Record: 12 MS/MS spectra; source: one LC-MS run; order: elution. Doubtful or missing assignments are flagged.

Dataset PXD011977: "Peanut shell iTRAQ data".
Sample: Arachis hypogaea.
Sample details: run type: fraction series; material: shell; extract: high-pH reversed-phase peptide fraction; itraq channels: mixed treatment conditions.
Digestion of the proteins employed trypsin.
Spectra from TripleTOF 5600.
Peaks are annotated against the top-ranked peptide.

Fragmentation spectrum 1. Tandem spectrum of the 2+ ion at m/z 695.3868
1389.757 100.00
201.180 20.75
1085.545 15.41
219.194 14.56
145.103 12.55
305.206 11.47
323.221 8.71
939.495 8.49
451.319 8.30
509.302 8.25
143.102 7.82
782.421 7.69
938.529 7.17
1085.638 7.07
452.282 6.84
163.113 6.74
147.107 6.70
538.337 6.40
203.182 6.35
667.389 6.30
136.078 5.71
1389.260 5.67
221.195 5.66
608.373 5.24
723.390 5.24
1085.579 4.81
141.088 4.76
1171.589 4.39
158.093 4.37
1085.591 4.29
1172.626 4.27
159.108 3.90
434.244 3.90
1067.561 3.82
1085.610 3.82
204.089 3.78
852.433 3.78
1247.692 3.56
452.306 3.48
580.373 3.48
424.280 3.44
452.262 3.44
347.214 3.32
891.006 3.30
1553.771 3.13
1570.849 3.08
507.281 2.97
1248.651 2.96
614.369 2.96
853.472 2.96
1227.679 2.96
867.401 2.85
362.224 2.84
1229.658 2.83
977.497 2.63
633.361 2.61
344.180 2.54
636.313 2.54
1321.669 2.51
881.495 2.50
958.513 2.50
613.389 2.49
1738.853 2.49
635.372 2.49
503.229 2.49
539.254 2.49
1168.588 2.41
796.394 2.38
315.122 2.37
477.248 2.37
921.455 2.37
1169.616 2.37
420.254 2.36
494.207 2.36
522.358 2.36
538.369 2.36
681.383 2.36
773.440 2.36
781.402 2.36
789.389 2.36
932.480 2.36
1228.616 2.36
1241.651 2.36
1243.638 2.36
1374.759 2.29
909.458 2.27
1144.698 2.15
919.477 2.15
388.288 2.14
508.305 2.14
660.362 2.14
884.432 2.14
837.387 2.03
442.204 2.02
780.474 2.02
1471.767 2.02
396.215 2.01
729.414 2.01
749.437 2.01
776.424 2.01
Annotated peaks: [(424.280, "a(1)"), (451.319, "y(1)"), (452.282, "b(1)"), (509.302, "b(2)"), (580.373, "a(3)"), (608.373, "b(3)"), (667.389, "y(3)"), (723.390, "b(4)"), (782.421, "y(4)"), (852.433, "b(5)"), (881.495, "y(5)"), (921.455, "b(6)-H2O")]
Best candidate: (+304.21)-FGVDESK(+304.21)
P(correct): 0.80

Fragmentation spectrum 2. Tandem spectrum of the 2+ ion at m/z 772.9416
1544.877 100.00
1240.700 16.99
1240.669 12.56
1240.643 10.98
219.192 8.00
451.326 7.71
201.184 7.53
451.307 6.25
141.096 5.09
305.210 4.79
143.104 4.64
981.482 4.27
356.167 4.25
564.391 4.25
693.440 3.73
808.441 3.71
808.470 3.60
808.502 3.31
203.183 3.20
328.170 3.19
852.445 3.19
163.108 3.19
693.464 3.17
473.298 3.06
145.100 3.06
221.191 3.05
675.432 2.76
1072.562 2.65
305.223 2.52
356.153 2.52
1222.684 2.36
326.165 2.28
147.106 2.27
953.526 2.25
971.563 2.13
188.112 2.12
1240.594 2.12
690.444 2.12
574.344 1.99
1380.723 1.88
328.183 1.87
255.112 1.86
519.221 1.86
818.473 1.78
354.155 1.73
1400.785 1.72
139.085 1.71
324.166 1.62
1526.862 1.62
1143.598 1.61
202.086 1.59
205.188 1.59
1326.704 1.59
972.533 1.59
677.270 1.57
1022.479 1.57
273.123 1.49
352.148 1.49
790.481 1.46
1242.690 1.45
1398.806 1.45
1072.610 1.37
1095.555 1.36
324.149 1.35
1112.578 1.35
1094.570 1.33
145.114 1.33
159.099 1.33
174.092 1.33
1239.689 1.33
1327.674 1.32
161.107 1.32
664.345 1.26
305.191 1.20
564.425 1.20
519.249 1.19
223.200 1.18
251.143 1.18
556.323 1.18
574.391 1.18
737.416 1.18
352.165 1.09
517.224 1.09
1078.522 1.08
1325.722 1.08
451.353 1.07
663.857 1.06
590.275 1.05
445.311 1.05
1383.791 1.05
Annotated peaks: [(305.210, "cleaved tag"), (445.311, "a(2)"), (451.326, "y(1)"), (473.298, "b(2)"), (574.344, "b(3)"), (675.432, "y(3)-H2O"), (693.440, "y(3)"), (737.416, "b(4)"), (808.470, "y(4)"), (852.445, "b(5)"), (953.526, "y(5)-H2O"), (981.482, "b(6)"), (1072.562, "y(6)"), (1094.570, "b(7)"), (1143.598, "y(7)"), (1544.877, "precursor")]
Best candidate: (+304.21)-PATYDEIK(+304.21)
P(correct): 0.80

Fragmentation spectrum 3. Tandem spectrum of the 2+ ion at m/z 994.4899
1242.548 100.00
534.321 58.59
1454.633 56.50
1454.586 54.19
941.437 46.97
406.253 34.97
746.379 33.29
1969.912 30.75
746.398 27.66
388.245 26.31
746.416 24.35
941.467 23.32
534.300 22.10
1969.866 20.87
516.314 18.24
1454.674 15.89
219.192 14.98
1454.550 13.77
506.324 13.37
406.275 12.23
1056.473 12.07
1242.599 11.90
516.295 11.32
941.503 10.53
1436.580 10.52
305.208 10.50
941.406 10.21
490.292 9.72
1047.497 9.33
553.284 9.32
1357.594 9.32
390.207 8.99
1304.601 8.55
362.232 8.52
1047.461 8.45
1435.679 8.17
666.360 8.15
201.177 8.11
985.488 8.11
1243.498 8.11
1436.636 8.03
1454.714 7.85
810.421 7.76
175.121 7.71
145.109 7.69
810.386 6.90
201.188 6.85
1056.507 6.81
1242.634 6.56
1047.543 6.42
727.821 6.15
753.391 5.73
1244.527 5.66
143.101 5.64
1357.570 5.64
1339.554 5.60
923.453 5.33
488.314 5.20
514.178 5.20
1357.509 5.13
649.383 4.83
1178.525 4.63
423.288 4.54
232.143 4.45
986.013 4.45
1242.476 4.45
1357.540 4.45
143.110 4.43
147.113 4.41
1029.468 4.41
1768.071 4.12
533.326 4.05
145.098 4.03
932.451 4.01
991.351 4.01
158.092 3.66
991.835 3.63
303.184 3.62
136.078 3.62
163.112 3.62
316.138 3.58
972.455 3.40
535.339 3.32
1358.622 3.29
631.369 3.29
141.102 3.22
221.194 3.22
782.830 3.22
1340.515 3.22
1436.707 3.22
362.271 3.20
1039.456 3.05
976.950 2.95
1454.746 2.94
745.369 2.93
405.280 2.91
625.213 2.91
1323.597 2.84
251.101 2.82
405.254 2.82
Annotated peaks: [(136.078, "immonium Y"), (158.092, "y(1)-NH3"), (175.121, "y(1)"), (232.143, "y(2)"), (390.207, "y(4)"), (406.253, "b(1)"), (506.324, "a(2)"), (514.178, "int PN(+0.98)GED"), (516.314, "b(2)-H2O"), (534.321, "b(2)"), (631.369, "b(3)"), (666.360, "y(6)"), (727.821, "y(14)++"), (746.398, "b(4)"), (753.391, "y(7)"), (782.830, "y(15)-H2O++"), (810.421, "y(8)"), (923.453, "y(9)-H2O"), (932.451, "b(6)"), (941.437, "y(9)"), (1029.468, "b(7)-H2O"), (1039.456, "y(10)-NH3"), (1047.497, "b(7)"), (1056.473, "y(10)"), (1178.525, "b(8)"), (1242.548, "y(12)"), (1339.554, "y(13)-H2O"), (1357.570, "y(13)"), (1435.679, "b(11)"), (1436.636, "y(14)-H2O"), (1454.633, "y(14)")]
Best candidate: (+304.21)-TQPN(+0.98)GEDMGSLYSAGR
P(correct): 0.90

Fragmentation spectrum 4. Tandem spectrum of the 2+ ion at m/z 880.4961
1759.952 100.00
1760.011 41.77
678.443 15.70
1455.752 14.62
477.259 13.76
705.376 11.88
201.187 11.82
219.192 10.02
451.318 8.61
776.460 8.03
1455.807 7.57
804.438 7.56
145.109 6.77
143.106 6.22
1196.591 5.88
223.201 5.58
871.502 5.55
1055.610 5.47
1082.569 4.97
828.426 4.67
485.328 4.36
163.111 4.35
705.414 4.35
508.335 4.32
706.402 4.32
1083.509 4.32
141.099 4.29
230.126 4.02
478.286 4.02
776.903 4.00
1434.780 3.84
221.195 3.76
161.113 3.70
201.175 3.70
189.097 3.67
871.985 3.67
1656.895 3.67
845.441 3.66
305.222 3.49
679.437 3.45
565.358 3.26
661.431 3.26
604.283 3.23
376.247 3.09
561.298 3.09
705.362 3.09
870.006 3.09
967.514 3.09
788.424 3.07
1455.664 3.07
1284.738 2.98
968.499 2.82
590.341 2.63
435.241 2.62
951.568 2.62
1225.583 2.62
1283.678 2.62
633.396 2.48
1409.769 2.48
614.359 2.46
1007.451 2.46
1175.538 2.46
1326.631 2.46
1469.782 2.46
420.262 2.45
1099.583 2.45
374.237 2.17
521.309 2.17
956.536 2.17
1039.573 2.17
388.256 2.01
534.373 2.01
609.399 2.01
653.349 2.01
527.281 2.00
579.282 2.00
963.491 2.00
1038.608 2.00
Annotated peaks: [(451.318, "y(1)"), (477.259, "b(2)"), (590.341, "b(3)"), (661.431, "y(3)-NH3"), (678.443, "y(3)"), (705.376, "b(4)"), (776.460, "y(4)-NH3"), (804.438, "b(5)"), (871.985, "precursor-NH3++"), (956.536, "y(5)"), (967.514, "b(6)"), (1055.610, "y(6)"), (1196.591, "b(8)")]
Best candidate: (+304.21)-GDLDVYN(+0.98)NLK(+304.21)
P(correct): 0.95

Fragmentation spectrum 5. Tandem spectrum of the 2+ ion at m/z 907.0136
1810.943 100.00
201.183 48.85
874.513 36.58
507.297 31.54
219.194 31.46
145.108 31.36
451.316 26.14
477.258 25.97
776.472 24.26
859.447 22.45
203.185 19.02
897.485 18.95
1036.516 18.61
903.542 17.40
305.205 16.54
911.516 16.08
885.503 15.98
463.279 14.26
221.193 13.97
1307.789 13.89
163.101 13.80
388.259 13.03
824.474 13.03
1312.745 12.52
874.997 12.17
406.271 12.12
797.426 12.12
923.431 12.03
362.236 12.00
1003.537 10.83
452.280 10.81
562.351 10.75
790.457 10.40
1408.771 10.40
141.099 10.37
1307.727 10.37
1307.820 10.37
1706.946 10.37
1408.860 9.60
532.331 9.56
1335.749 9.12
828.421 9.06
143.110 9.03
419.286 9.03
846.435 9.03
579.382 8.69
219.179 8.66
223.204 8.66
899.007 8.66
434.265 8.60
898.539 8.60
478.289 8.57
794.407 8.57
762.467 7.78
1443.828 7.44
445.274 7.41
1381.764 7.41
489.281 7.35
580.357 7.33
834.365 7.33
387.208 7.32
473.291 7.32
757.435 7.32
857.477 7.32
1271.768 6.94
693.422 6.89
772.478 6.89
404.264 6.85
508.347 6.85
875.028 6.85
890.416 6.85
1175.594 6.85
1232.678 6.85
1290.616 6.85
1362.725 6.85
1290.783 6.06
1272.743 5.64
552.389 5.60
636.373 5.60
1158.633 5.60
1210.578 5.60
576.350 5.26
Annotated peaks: [(362.236, "b(1)"), (451.316, "y(1)"), (477.258, "b(2)"), (562.351, "a(3)"), (580.357, "y(2)"), (776.472, "y(4)"), (794.407, "b(5)"), (859.447, "b(6)-CH4SO"), (897.485, "precursor-H2O++"), (923.431, "b(6)"), (1036.516, "b(7)"), (1335.749, "y(9)")]
Best candidate: (+304.21)-GDLGM(+15.99)EIPVEK(+304.21) selected as M+1
P(correct): 0.99

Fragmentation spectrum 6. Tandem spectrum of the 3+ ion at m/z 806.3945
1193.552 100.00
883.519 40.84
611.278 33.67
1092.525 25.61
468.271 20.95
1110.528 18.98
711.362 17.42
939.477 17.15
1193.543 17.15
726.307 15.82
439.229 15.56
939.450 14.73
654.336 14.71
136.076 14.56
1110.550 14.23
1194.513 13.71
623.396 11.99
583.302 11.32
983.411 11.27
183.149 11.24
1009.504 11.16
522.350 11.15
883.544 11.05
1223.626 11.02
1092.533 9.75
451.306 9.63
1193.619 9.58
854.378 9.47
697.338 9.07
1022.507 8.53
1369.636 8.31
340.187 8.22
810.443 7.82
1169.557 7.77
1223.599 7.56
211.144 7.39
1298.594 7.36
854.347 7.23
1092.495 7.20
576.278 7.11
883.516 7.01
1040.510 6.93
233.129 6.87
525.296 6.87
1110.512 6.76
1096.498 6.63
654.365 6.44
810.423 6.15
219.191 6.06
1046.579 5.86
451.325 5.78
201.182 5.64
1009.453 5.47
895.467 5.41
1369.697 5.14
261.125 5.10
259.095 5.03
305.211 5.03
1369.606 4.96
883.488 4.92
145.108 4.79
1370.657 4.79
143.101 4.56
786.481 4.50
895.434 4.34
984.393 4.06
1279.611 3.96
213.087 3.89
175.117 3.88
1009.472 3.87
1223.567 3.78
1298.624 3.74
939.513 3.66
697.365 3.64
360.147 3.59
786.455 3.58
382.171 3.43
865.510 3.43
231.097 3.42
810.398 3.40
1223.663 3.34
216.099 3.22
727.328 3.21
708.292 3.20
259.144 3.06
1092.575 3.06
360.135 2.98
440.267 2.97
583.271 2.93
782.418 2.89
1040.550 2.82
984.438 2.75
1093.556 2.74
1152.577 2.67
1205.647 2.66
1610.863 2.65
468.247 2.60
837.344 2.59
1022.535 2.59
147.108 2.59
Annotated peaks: [(136.076, "immonium Y"), (175.117, "y(1)"), (259.144, "y(2)-NH3"), (305.211, "cleaved tag"), (340.187, "int PLE"), (439.229, "y(3)"), (468.247, "int PLEQ"), (468.271, "b(1)"), (525.296, "b(2)"), (583.271, "int PLEQN(+0.98)"), (611.278, "y(5)"), (654.336, "b(3)"), (708.292, "y(6)-H2O"), (711.362, "b(4)"), (726.307, "y(6)"), (837.344, "y(7)-NH3"), (854.378, "y(7)"), (895.434, "b(6)"), (983.411, "y(8)"), (1009.504, "b(7)"), (1092.525, "b(8)-H2O"), (1096.498, "y(9)"), (1110.528, "b(8)"), (1193.543, "y(10)"), (1223.626, "b(9)")]
Best candidate: (+304.21)-YGEGPSNTLPLEQN(+0.98)GDYTR selected as M+1
P(correct): 0.90

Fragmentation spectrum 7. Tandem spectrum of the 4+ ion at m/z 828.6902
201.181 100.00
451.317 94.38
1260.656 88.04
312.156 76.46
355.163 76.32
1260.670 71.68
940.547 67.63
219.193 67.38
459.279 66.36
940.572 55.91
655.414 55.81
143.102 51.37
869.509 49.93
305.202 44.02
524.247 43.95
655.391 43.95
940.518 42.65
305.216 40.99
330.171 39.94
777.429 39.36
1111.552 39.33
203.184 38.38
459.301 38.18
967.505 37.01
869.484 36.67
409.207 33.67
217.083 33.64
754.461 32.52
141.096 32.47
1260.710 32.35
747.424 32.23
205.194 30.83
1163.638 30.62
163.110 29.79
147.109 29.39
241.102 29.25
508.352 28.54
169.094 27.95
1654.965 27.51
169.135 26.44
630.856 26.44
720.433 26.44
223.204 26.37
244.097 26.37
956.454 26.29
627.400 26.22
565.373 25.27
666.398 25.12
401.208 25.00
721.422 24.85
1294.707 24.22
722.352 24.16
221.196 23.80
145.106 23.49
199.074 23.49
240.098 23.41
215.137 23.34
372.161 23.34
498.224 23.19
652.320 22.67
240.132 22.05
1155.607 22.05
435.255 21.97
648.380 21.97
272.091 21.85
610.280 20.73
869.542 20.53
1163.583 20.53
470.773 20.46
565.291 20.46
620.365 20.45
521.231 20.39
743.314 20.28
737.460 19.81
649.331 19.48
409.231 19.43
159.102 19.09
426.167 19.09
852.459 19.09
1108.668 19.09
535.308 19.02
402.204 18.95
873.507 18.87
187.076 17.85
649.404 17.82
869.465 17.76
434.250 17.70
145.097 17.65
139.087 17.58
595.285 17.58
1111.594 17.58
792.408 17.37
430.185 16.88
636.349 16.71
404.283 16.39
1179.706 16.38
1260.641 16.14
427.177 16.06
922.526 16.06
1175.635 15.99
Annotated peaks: [(305.216, "cleaved tag"), (451.317, "y(1)"), (459.279, "b(2)"), (565.373, "y(2)"), (630.856, "y(9)++"), (655.414, "b(4)"), (666.398, "y(3)"), (720.433, "y(4)-NH3"), (737.460, "y(4)"), (852.459, "y(5)"), (869.509, "b(6)"), (922.526, "b(7)-H2O"), (940.547, "b(7)"), (967.505, "y(6)"), (1163.638, "y(8)"), (1260.670, "y(9)"), (1294.707, "b(11)")]
Best candidate: (+304.21)-PGPVVDAPAADTTADQQLPPVDDATNK(+304.21)
P(correct): 0.90

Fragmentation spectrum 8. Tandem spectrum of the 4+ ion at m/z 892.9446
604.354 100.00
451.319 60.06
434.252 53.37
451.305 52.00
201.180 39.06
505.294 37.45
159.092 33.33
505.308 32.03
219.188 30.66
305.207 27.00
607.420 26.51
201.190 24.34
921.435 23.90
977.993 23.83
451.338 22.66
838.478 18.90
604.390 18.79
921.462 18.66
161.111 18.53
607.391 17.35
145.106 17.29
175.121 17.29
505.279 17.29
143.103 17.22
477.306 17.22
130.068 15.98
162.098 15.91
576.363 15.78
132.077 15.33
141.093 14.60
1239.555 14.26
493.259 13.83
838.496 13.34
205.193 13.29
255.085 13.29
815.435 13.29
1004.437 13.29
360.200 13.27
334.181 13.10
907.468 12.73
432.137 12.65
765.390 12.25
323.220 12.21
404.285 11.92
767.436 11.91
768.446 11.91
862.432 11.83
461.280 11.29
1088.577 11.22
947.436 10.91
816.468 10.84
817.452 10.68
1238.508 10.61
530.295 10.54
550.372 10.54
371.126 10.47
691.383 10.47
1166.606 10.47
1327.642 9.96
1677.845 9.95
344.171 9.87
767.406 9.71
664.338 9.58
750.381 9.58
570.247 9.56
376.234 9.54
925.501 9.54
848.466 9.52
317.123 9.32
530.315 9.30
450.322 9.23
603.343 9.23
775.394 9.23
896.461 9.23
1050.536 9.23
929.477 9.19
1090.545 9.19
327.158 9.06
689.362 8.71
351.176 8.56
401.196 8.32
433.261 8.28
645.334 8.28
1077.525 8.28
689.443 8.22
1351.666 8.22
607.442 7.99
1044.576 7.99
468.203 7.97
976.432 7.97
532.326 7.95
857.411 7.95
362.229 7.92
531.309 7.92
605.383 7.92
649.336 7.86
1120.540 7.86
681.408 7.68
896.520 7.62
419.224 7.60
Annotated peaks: [(159.092, "immonium W"), (434.252, "b(1)"), (451.319, "y(1)"), (477.306, "a(2)"), (505.294, "b(2)"), (576.363, "a(3)"), (604.354, "b(3)"), (767.436, "y(4)"), (768.446, "y(4) M+1"), (775.394, "b(11)++"), (838.478, "b(5)"), (921.462, "b(13)++"), (977.993, "b(14)++"), (1050.536, "b(7)"), (1327.642, "b(20)-H2O++")]
Best candidate: (+304.21)-EAVPHPDDRVEYELWTNSNDEC(+57.02)GVK(+304.21) selected as M+1
P(correct): 0.65
Other contenders: (+304.21)-EAVPHPDDRVEYELWTN(+0.98)SNDEC(+57.02)GVK(+304.21) (0.15); (+304.21)-EAVPHPDDRVEYELWTNSN(+0.98)DEC(+57.02)GVK(+304.21) (0.15)

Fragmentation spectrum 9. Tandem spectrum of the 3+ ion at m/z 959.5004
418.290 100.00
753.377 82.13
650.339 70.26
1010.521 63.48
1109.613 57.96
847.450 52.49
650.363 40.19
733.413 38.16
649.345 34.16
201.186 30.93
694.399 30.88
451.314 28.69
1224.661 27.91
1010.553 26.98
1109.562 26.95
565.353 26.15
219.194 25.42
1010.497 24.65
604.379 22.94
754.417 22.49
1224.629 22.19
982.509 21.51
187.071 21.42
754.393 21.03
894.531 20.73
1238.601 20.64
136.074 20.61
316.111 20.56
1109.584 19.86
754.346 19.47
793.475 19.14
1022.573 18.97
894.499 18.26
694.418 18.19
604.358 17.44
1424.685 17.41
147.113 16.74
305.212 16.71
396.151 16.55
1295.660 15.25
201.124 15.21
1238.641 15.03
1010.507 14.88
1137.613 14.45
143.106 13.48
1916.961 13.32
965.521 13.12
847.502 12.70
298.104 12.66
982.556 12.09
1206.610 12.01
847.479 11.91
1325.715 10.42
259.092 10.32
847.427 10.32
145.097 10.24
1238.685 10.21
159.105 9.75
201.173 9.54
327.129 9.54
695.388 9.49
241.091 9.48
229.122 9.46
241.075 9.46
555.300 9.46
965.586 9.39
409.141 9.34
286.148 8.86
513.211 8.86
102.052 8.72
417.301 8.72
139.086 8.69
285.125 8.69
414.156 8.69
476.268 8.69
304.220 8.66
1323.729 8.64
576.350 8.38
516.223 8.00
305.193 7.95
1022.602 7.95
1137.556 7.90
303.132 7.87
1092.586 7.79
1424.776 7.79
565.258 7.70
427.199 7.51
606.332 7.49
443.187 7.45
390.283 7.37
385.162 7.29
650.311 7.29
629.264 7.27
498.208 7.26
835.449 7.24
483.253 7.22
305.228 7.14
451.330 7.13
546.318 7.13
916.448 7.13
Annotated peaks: [(136.074, "immonium Y"), (305.212, "cleaved tag"), (316.111, "int EGE"), (418.290, "b(1)"), (451.314, "y(1)"), (565.353, "y(2)"), (604.379, "b(2)"), (694.399, "y(3)"), (733.413, "b(3)"), (793.475, "y(4)"), (847.450, "b(4)"), (894.531, "y(5)"), (1010.521, "b(5)"), (1022.573, "y(7)"), (1092.586, "b(6)-NH3"), (1109.584, "b(6)"), (1137.613, "y(8)"), (1206.610, "y(9)-H2O"), (1224.629, "y(9)"), (1238.641, "b(7)"), (1295.660, "b(8)"), (1323.729, "y(10)"), (1424.685, "b(9)")]
Best candidate: (+304.21)-IWENYVEGEEVSN(+0.98)GATVENK(+304.21)
P(correct): 0.90

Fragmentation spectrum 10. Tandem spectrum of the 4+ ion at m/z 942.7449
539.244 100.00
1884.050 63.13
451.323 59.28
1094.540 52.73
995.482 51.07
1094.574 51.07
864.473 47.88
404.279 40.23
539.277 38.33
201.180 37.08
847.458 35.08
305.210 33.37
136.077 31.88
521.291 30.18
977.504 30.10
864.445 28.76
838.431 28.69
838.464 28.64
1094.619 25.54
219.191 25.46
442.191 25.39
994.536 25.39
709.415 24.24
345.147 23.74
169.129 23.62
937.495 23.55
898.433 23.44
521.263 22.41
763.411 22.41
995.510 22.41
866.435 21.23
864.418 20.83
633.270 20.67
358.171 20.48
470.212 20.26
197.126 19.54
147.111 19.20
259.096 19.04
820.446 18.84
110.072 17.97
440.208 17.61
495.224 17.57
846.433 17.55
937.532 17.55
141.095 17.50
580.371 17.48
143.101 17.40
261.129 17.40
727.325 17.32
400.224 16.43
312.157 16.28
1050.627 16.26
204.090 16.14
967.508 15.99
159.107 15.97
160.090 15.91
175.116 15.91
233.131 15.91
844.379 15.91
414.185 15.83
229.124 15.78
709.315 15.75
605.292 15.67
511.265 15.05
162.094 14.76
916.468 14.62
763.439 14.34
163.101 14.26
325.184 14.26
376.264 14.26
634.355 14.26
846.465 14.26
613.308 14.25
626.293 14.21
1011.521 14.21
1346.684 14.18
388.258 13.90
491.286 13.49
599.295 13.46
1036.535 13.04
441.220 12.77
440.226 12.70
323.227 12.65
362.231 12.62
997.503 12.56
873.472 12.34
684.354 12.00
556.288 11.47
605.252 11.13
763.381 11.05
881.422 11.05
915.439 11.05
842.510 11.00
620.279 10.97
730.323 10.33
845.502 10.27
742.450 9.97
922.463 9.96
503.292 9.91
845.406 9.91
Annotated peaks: [(451.323, "y(1)"), (521.291, "b(2)"), (580.371, "y(2)"), (709.415, "y(3)"), (763.411, "b(4)"), (820.446, "y(4)-H2O"), (838.431, "y(4)"), (846.465, "b(5)-H2O"), (864.473, "b(5)"), (937.532, "y(5)"), (977.504, "b(6)-H2O"), (995.510, "b(6)"), (1050.627, "y(6)"), (1094.574, "b(7)")]
Best candidate: (+304.21)-TDLETMVPVQDADTPVNGGSVNTAIVEEEK(+304.21) selected as M+1
P(correct): 0.45
Other contenders: (+304.21)-TDLETMVPVQDADTPVN(+0.98)GGSVNTAIVEEEK(+304.21) (0.30); (+304.21)-TDLETMVPVQDADTPVNGGSVN(+0.98)TAIVEEEK(+304.21) (0.10)

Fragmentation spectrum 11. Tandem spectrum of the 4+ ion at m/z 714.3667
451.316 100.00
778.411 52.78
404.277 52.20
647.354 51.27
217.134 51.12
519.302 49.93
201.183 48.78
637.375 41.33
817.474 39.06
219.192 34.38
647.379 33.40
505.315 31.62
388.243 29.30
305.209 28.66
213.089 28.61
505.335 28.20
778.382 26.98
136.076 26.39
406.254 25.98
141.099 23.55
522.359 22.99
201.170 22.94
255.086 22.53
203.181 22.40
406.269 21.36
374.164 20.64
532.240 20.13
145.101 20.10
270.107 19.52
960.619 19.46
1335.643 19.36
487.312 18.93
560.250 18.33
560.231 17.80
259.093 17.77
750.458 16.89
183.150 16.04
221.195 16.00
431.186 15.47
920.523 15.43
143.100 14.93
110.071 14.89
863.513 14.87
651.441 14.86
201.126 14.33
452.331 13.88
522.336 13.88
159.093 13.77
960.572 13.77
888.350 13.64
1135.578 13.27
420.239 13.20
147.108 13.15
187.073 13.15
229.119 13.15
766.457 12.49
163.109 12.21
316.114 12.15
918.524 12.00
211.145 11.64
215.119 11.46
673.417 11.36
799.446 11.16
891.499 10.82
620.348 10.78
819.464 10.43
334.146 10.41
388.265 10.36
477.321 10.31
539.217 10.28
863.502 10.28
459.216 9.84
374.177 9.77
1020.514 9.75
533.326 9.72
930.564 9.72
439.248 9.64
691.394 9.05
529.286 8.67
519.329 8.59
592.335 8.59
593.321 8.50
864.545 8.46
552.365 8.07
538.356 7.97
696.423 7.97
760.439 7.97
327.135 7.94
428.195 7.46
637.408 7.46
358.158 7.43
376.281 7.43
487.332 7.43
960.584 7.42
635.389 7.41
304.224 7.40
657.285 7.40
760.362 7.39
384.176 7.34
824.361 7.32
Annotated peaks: [(316.114, "int EDA"), (374.177, "int MIE"), (376.281, "a(1)"), (404.277, "b(1)"), (451.316, "y(1)"), (505.335, "y(2)-NH3"), (519.302, "b(2)"), (522.359, "y(2)"), (620.348, "y(3)-NH3"), (637.375, "y(3)"), (647.379, "b(3)"), (657.285, "int PFEGEP"), (750.458, "y(4)"), (778.411, "b(4)"), (863.502, "a(5)"), (891.499, "b(5)"), (960.619, "y(6)"), (1020.514, "b(6)"), (1135.578, "b(7)"), (1335.643, "b(9)")]
Best candidate: (+304.21)-VN(+0.98)QMIEDAEPFEGEPLLDAK(+304.21)
P(correct): 0.95

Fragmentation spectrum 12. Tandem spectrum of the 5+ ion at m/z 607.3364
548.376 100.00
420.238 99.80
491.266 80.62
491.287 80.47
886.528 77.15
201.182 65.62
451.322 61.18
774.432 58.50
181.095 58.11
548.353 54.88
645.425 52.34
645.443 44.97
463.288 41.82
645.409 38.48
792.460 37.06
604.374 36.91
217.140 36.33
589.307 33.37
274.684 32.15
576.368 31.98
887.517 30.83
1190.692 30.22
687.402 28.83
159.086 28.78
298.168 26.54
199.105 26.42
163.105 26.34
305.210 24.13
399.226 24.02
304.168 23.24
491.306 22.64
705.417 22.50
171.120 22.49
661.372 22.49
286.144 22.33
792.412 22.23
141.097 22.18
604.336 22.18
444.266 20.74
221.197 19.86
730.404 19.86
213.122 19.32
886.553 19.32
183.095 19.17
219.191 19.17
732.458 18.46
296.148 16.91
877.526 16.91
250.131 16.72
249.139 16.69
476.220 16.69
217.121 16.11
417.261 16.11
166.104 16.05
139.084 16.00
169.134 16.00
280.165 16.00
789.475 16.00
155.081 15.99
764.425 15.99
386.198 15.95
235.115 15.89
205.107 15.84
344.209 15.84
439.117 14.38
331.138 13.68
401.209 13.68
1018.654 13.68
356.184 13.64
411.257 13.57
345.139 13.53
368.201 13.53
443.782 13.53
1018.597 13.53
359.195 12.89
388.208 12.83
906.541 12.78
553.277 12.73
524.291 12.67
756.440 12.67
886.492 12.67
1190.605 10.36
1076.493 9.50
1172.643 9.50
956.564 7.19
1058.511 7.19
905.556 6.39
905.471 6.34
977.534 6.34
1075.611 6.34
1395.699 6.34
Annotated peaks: [(274.684, "y(2)++"), (305.210, "cleaved tag"), (417.261, "y(4)++"), (444.266, "y(5)-NH3++"), (451.322, "y(1)"), (463.288, "a(1)"), (491.287, "b(1)"), (548.376, "y(2)"), (604.374, "b(2)"), (887.517, "y(5)-NH3"), (1018.597, "y(6)"), (1075.611, "y(7)")]
Best candidate: (+304.21)-WLFETK(+304.21)GTYGYGNAVWPK(+304.21) selected as M+3
P(correct): 0.65